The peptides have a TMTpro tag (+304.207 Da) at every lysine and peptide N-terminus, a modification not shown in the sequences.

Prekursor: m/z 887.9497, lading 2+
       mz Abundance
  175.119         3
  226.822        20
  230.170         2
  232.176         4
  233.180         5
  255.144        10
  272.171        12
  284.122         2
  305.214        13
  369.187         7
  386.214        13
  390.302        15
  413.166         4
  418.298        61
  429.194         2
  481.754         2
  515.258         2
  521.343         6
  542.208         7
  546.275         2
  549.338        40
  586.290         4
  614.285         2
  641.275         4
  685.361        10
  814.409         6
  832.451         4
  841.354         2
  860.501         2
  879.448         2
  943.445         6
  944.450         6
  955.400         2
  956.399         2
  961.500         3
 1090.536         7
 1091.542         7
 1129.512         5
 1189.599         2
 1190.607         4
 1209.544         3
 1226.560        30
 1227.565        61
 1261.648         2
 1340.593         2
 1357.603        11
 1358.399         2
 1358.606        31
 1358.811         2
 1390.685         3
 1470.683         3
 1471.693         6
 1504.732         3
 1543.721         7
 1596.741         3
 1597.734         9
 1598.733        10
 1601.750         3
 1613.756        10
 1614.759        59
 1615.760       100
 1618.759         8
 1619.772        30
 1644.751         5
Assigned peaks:
175.12  y1
255.14  y2-NH3
272.17  y2
284.12  int. PGE
305.21  intact tag
369.19  y3-NH3
386.21  y3
390.30  a1
413.17  int. PGEE
418.30  b1
429.19  int. EEVA
515.26  y4
521.34  a2
542.21  int. PGEEE
549.34  b2
586.29  y5
641.28  int. PGEEEV
685.36  y6
814.41  y7
832.45  b5
943.45  y8
944.45  y8 iso1
961.50  b6
1090.54  b7
1091.54  b7 iso1
1129.51  y10
1189.60  b8
1209.54  y11-NH3
1226.56  y11
1357.60  y12
Possible sequences:
1) LMPGEEEVAENPR 99%
Mods: only the fixed ones | Monoisotopic mass: 1773.8892 Da | Mass error: -2.4 ppm | Share of listed intensity explained: 42% | Cleavages seen: 11 of 12 | Residues whose order the peaks leave open: G4-E5

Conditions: Cleaved with trypsin. Instrument of acquisition: Orbitrap Fusion Lumos.